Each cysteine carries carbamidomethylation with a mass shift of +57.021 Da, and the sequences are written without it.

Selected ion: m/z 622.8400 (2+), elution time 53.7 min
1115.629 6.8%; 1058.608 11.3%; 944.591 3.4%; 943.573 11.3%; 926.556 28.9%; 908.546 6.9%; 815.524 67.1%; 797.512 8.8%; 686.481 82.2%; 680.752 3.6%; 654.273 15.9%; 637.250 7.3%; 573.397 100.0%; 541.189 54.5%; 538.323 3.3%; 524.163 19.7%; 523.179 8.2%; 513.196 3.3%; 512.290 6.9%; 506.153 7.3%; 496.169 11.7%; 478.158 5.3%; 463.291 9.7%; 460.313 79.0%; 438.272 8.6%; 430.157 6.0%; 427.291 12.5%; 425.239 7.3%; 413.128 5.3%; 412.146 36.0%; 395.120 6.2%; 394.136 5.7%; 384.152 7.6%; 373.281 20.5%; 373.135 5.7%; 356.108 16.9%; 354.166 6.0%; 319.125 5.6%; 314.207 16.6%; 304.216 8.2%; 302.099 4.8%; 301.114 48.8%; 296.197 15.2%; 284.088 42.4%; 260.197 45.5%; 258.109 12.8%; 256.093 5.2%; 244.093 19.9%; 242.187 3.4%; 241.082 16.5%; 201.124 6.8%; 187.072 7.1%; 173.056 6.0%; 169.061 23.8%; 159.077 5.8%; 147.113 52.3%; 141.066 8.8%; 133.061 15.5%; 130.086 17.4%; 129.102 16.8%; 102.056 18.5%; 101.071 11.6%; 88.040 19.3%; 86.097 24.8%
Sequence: EGDQEILSLLK (almost certain)
Formula: C54H93N13O20
Theoretical neutral mass: 1243.6660 Da
Mass error: -0.4 ppm
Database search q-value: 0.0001
From protein: Porphobilinogen deaminase (hemC, P73660)
Protein positions: 214-224
Protein's organism: Synechocystis sp.
Fragment ions:
ion	m/z
L/I immonium	86.097
D immonium	88.040
Q immonium	101.071
a1	102.056
y1-H2O	129.102
y1-NH3	130.086
y1	147.113
a2	159.077
b2-H2O	169.061
int(GD)	173.056
b2	187.072
int(LS)	201.124
y2-H2O	242.187
int(DQ)	244.093
int(QE)	258.109
y2	260.197
b3-H2O	284.088
int(ILS-H2O)	296.197
int(GDQ)	301.114
b3	302.099
int(ILS)	314.207
int(DQE)	373.135
y3	373.281
b4-H2O	412.146
b4-NH3	413.128
int(ILSL)	427.291
b4	430.157
y4	460.313
y8-H2O²⁺	463.291
b5-H2O	541.189
y5	573.397
b6-H2O	654.273
y6	686.481
y7-H2O	797.512
y7	815.524
y8-NH3	926.556
y9	1058.608
y10	1115.629

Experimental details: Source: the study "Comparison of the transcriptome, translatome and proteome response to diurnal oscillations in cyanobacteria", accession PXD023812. Origin (species): Synechocystis sp. PCC 6803 substr. GT-I. Experimental condition: strain: PCC 6803 substrain GT-I; material: cells; medium: BG-11; setting: turbidostat photobioreactor, artificial day-night light regime, 7% CO2. enzyme=trypsin. Fragmentation was carried out by HCD, with Q Exactive HF as the instrument.